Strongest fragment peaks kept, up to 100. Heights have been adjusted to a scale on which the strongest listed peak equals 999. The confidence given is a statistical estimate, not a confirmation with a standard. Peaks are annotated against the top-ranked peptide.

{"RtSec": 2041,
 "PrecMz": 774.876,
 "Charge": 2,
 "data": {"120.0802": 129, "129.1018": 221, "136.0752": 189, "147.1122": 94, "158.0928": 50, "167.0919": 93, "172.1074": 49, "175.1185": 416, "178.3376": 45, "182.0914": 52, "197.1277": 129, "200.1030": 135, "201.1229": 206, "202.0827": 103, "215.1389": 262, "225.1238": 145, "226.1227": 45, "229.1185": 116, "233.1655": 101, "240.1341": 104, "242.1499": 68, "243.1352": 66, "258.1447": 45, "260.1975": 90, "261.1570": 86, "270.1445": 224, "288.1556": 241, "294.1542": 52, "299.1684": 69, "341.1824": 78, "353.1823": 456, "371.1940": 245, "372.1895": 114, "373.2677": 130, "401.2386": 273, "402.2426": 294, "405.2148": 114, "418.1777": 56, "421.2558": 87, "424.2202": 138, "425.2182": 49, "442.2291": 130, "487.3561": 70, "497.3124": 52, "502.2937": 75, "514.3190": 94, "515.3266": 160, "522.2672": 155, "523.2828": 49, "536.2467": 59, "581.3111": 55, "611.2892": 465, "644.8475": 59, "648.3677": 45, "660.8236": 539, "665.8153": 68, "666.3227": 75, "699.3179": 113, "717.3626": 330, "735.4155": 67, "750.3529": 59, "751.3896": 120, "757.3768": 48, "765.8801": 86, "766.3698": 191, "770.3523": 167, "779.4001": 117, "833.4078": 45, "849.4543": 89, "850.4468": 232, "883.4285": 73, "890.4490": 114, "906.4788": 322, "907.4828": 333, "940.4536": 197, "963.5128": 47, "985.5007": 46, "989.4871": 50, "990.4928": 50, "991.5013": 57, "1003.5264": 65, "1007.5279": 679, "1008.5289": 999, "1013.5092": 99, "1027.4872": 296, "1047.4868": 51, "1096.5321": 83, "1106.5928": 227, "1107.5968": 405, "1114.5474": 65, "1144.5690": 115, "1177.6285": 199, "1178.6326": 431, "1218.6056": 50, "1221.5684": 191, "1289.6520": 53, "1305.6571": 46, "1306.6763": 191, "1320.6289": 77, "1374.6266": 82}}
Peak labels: 175.1185 is y1 | 536.2467 is y4 | 699.3179 is y5 | 770.3523 is y6 | 883.4285 is y7 | 442.2291 is y7^2+ | 940.4536 is y8 | 1027.4872 is y9 | 1221.5684 is y10 | 611.2892 is y10^2+ | 1320.6289 is y11 | 660.8236 is y11^2+ | 717.3626 is y12^2+ | 229.1185 is b2 | 522.2672 is b4 | 666.3227 is b6 | 779.4001 is b7 | 850.4468 is b8 | 1013.5092 is b9 | 1114.5474 is b10 | 1374.6266 is b12 | 158.0928 is y1-NH3 | 418.1777 is y3-NH3 | 1096.5321 is b10-H2O | 201.1229 is a2 | 765.8801 is parent-H2O^2+ | 766.3698 is parent-NH3^2+ | 240.1341 is internal-SGL-H2O | 242.1499 is internal-GLA | 258.1447 is internal-SGL | 405.2148 is internal-GLAY | 136.0752 is imm Y
Interpretation: DIVH(cam)SGLAYTMER, probability 0.90
Mods: carbamidomethylation on H4
Formula: C66H105N19O22S
Calculated monoisotopic mass: 1547.7402 Da
Explained intensity: 34%
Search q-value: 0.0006
From protein: Glutamate dehydrogenase 1, mitochondrial (Glud1, P26443)
Protein positions: 504-516
Organism: Mus musculus
Residues whose order the peaks leave open: M11-E12

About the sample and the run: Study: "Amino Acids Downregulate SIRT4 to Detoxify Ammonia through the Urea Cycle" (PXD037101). In terms of species, the sample is from Mus musculus. Sample details: material: liver; extract: carbamyl-lysine peptide immunoenrichment. Proteolysis: trypsin. Data were collected with HCD fragmentation on Orbitrap Fusion Lumos.